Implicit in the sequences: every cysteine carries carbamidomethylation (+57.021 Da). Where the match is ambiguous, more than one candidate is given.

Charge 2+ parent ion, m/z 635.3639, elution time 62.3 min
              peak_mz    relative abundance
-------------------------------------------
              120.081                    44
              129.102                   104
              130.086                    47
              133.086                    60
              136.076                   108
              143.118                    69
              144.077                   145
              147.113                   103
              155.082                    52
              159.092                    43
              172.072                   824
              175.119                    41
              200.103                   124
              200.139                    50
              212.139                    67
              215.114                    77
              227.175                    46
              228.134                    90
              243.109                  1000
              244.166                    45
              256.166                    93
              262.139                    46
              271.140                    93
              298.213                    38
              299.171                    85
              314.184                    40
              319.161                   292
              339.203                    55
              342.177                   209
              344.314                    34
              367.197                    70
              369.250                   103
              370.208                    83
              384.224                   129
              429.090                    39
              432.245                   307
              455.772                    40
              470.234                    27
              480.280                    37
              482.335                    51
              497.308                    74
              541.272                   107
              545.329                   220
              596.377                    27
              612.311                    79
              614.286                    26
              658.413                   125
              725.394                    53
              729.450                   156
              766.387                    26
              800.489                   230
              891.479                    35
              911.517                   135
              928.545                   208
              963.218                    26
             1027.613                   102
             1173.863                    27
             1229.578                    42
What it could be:
1. (+43.01)-GAAVQAAILIGDK (0.99)
Modifications: carbamylation on the N-terminus
Chemical formula: C55H96N16O18
Calculated mass: 1268.7089 Da
Precursor error: +3.5 ppm
Protein's organism: Homo sapiens
Order taken from the database: G1-A2
Peak identities: 147.113 [y(1)], 262.139 [y(2)], 319.161 [y(3)], 432.245 [y(4)], 545.329 [y(5)], 658.413 [y(6)], 729.450 [y(7)], 800.489 [y(8)], 928.545 [y(9)], 1027.613 [y(10)], 172.072 [b(2)], 243.109 [b(3)], 342.177 [b(4)], 470.234 [b(5)], 541.272 [b(6)], 612.311 [b(7)], 725.394 [b(8)], 129.102 [y(1)-H2O], 130.086 [y(1)-NH3], 911.517 [y(9)-NH3], 455.772 [y(9)-H2O²⁺], 144.077 [a(2)], 215.114 [a(3)], 314.184 [a(4)], 200.103 [internal QA], 200.139 [internal VQ-CO], 227.175 [internal IL], 228.134 [internal VQ], 256.166 [internal AAI], 271.140 [internal QAA], 298.213 [internal AIL], 299.171 [internal AVQ], 369.250 [internal AAIL], 370.208 [internal AAVQ], 384.224 [internal QAAI]

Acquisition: Source species: Homo sapiens. Experimental condition: clinical group: histologically normal; time: adult; material: esophagus; extract: basic reversed-phase peptide fractionation; method: basic reversed-phase fractionation, LTQ Orbitrap Elite; fraction: 22. MS/MS fragmentation: HCD.